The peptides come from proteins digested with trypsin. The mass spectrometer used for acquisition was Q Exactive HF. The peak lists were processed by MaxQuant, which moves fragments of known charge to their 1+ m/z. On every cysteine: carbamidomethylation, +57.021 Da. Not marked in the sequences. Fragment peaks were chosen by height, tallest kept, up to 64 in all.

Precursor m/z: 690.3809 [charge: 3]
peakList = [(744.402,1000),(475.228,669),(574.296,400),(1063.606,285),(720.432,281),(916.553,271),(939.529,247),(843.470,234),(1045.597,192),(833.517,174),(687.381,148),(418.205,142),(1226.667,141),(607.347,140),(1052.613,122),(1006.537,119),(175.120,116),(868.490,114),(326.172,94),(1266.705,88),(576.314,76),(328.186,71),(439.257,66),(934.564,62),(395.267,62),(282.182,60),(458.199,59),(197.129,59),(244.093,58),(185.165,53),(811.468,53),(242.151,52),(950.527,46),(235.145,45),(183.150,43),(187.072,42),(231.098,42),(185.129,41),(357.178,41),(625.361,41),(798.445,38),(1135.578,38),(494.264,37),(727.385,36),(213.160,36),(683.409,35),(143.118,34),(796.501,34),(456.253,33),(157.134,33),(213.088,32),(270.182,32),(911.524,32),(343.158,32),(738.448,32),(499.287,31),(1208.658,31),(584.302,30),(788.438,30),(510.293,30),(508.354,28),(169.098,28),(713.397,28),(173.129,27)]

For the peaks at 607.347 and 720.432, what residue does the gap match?
They sit 113.085 apart, and that matches leucine or isoleucine (L/I) (residue mass 113.084).

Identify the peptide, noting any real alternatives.
LPLDPALLTEYVGLVGGGER - 0.98

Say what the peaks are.
157.134 (internal AL-CO); 169.098 (internal PA); 175.120 (y1); 183.150 (a2); 185.129 (internal AL); 185.165 (internal LV-CO); 187.072 (internal GE); 213.088 (internal DP); 213.160 (internal LV); 231.098 (internal TE); 244.093 (internal GGE); 270.182 (internal VGL); 282.182 (internal PAL); 326.172 (internal PLD); 395.267 (internal PALL); 418.205 (y4); 439.257 (b4); 458.199 (y5-NH3); 475.228 (y5); 494.264 (internal PLDPA); 574.296 (y6); 607.347 (b6); 625.361 (internal PALLTE); 687.381 (y7); 720.432 (b7); 744.402 (y8); 833.517 (b8); 843.470 (y9); 916.553 (b9-H2O); 934.564 (b9); 1006.537 (y10); 1045.597 (b10-H2O); 1063.606 (b10); 1135.578 (y11); 1208.658 (b11-H2O); 1226.667 (b11)

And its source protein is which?
Uncharacterized protein (SRIMR7_36810, A0ABY3ZBN4), residues 229 to 248.

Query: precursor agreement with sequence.
Compared with the calculated m/z (690.3808), the error amounts to +0.2 ppm.

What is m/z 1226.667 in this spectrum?
The ion at m/z 1226.667 is b11, corresponding to the first 11 residues (LPLDPALLTEY), charge 1+.

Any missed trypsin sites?
Zero.